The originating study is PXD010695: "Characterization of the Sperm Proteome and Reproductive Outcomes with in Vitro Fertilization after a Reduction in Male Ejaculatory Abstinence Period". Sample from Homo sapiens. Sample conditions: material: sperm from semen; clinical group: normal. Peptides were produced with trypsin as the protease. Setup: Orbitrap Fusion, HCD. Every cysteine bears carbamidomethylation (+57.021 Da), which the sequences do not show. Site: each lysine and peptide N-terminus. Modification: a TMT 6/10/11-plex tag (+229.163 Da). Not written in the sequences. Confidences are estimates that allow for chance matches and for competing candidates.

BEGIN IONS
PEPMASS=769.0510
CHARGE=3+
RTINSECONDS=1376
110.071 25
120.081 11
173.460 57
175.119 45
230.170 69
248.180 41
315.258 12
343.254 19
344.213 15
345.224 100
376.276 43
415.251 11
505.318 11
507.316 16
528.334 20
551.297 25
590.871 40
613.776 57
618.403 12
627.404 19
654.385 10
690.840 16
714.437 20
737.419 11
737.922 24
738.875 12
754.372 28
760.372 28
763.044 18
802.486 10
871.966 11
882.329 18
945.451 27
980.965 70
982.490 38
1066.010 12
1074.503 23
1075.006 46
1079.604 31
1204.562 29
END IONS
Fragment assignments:
y1+: 175.12
y3+: 345.22
y8+: 945.45
y11+: 1204.56
b1+: 344.21
b2+: 415.25
b3+: 528.33
b4+: 627.40
b5+: 714.44
b8++: 551.30
b16++: 980.97
b18++: 1066.01
precursor-H2O+++: 763.04
Imm-H: 110.07
intact tag: 230.17
Call: NALVSHLDGTTPVCEDIGR + a sodium ion in place of a proton (+21.982 Da) (site open)
Probability: 90%